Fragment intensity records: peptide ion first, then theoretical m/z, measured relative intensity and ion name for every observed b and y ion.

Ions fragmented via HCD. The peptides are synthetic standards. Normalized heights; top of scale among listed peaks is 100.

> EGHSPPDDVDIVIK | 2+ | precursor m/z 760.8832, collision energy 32
147.113=18 "y1"
260.197=22 "y2"
324.130=54 "b3"
359.265=7 "y3"
411.162=50 "b4"
467.699=3 "b9²⁺"
472.349=13 "y4"
507.279=3 "y9²⁺"
508.215=3 "b5"
525.212=16 "b10²⁺"
555.806=19 "y10²⁺"
581.754=3 "b11²⁺"
587.376=4 "y5"
667.851=6 "y12²⁺"
686.445=6 "y6"
696.362=2 "y13²⁺"
801.472=6 "y7"
835.322=4 "b8"
916.499=2 "y8"
934.390=2 "b9"
1013.551=18 "y9"
1049.417=23 "b10"
1110.604=100 "y10"
1162.501=9 "b11"
1197.636=24 "y11"
1261.570=10 "b12"
1374.654=2 "b13"

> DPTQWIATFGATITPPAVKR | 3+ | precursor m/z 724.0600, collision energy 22
213.087=11 "b2"
314.135=21 "b3"
334.216=21 "y6²⁺"
384.740=11 "y7²⁺"
441.282=7 "y8²⁺"
442.193=36 "b4"
491.806=7 "y9²⁺"
555.835=4 "y11²⁺"
628.273=32 "b5"
629.369=7 "y12²⁺"
679.893=11 "y13²⁺"
715.412=57 "y14²⁺"
741.357=18 "b6"
768.473=36 "y7"
771.954=54 "y15²⁺"
864.993=100 "y16²⁺"
881.557=7 "y8"
913.441=4 "b8"
929.023=21 "y17²⁺"
979.547=18 "y18²⁺"
1060.510=7 "b9"
1188.568=4 "b11"

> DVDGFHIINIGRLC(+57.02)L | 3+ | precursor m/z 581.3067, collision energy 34
132.102=9 "y1"
215.103=51 "b2"
292.133=12 "y2"
330.130=5 "b3"
336.143=2 "b6²⁺"
366.215=2 "y6²⁺"
405.217=4 "y3"
561.318=5 "y4"
604.850=39 "y10²⁺"
618.339=81 "y5"
669.352=4 "b12²⁺"
671.278=13 "b6"
678.384=4 "y11²⁺"
706.895=22 "y12²⁺"
731.423=29 "y6"
764.409=89 "y13²⁺"
784.362=13 "b7"
845.466=79 "y7"
897.446=6 "b8"
958.550=100 "y8"
1011.489=8 "b9"
1071.634=48 "y9"
1208.693=5 "y10"

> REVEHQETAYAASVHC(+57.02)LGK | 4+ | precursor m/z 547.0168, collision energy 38
147.113=33 "y1"
159.113=13 "y3²⁺"
204.134=32 "y2"
286.151=4 "b2"
307.658=36 "y5²⁺"
317.218=6 "y3"
326.164=24 "b5²⁺"
385.219=6 "b3"
390.193=60 "b6²⁺"
400.708=4 "y7²⁺"
454.715=58 "b7²⁺"
477.249=57 "y4"
505.239=64 "b8²⁺"
514.262=76 "b4"
540.757=100 "b9²⁺"
553.277=5 "y10²⁺"
570.273=5 "b15³⁺"
614.308=70 "y5"
622.289=45 "b10²⁺"
651.321=77 "b5"
657.807=38 "b11²⁺"
693.326=6 "b12²⁺"
713.376=16 "y6"
779.379=5 "b6"
800.408=25 "y7"
871.445=27 "y8"
908.422=5 "b7"
942.483=20 "y9"
1080.507=7 "b9"
1105.546=5 "y10"

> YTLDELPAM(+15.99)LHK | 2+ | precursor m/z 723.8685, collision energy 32
147.113=5 "y1"
265.118=38 "b2"
284.172=18 "y2"
356.694=4 "y6²⁺"
378.202=2 "b3"
397.256=8 "y3"
493.229=11 "b4"
535.271=2 "y9²⁺"
544.291=7 "y4"
591.813=4 "y10²⁺"
615.328=5 "y5"
622.272=6 "b5"
642.337=2 "y11²⁺"
712.381=100 "y6"
735.356=2 "b6"
825.465=19 "y7"
954.508=11 "y8"
1069.535=23 "y9"
1182.619=13 "y10"
1283.666=2 "y11"

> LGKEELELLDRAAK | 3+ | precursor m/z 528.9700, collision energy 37
147.113=26 "y1"
171.113=70 "b2"
218.150=13 "y2"
223.148=13 "y4²⁺"
289.187=13 "y3"
299.208=32 "b3"
337.203=4 "y6²⁺"
393.745=17 "y7²⁺"
428.250=40 "b4"
445.288=26 "y4"
514.809=9 "y9²⁺"
557.293=26 "b5"
560.315=66 "y5"
579.330=9 "y10²⁺"
643.851=19 "y11²⁺"
670.377=23 "b6"
673.399=100 "y6"
707.899=13 "y12²⁺"
736.409=26 "y13²⁺"
786.483=55 "y7"
799.420=15 "b7"
915.526=34 "y8"
1028.610=13 "y9"
1140.615=9 "b10"
1157.652=9 "y10"
1286.695=9 "y11"

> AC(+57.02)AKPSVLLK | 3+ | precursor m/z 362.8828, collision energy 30
147.113=61 "y1"
187.144=3 "y3²⁺"
232.075=34 "b2"
260.197=40 "y2"
303.112=7 "b3"
328.721=16 "y6²⁺"
373.281=28 "y3"
392.768=4 "y7²⁺"
428.287=1 "y8²⁺"
472.349=9 "y4"
508.302=18 "y9²⁺"
615.292=5 "b6"
656.434=100 "y6"
714.360=8 "b7"
784.529=7 "y7"

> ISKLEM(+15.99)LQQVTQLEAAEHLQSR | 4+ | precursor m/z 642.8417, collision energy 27
201.123=13 "b2"
329.218=3 "b3"
359.694=6 "b6²⁺"
390.210=3 "y3"
416.236=6 "b7²⁺"
420.720=6 "y7²⁺"
456.238=6 "y8²⁺"
461.572=10 "y12³⁺"
480.265=13 "b8²⁺"
494.595=3 "y13³⁺"
520.760=29 "y9²⁺"
544.294=29 "b9²⁺"
577.302=52 "y10²⁺"
593.829=13 "b10²⁺"
640.353=10 "y5"
641.331=29 "y11²⁺"
644.352=10 "b11²⁺"
666.674=6 "y17³⁺"
691.855=100 "y12²⁺"
718.380=13 "b6"
741.389=61 "y13²⁺"
747.383=6 "y19³⁺"
769.395=16 "y6"
790.081=6 "y20³⁺"
805.418=48 "y14²⁺"
819.092=19 "y21³⁺"
831.464=13 "b7"
840.432=10 "y7"
869.448=13 "y15²⁺"
911.469=13 "y8"
959.523=10 "b8"
1040.512=26 "y9"
1087.582=10 "b9"
1153.596=6 "y10"
1186.650=3 "b10"

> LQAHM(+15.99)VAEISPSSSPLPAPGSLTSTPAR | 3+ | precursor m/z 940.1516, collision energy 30
175.119=5 "y1"
242.150=2 "b2"
343.209=6 "y3"
384.197=1 "b7²⁺"
448.718=3 "b8²⁺"
450.246=3 "b4"
493.767=55 "y10²⁺"
505.260=5 "b9²⁺"
529.285=2 "y11²⁺"
531.289=7 "y5"
548.776=2 "b10²⁺"
577.812=27 "y12²⁺"
597.281=9 "b5"
632.336=14 "y6"
634.354=2 "y13²⁺"
682.880=4 "y14²⁺"
696.350=9 "b6"
726.396=3 "y15²⁺"
745.420=5 "y7"
767.387=11 "b7"
832.452=10 "y8"
861.955=2 "y18²⁺"
889.474=7 "y9"
896.429=20 "b8"
986.527=59 "y10"
1009.514=25 "b9"
1057.564=7 "y11"
1096.546=21 "b10"
1154.616=100 "y12"
1267.700=6 "y13"
1364.753=26 "y14"
1451.785=2 "y15"
1664.831=2 "b16"

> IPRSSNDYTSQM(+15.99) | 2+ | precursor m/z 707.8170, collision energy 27
166.053=94 "y1"
211.144=2 "b2"
294.112=44 "y2"
367.245=7 "b3"
381.144=59 "y3"
385.693=4 "b7²⁺"
454.277=1 "b4"
467.225=5 "b8²⁺"
482.192=25 "y4"
517.749=13 "b9²⁺"
541.309=5 "b5"
561.265=7 "b10²⁺"
625.294=16 "b11²⁺"
645.255=7 "y5"
651.275=30 "y11²⁺"
655.352=12 "b6"
760.282=2 "y6"
770.379=51 "b7"
933.442=72 "b8"
1034.490=100 "b9"
1048.389=1 "y9"
1121.522=54 "b10"
1204.490=4 "y10"
1249.581=61 "b11"
1301.543=5 "y11"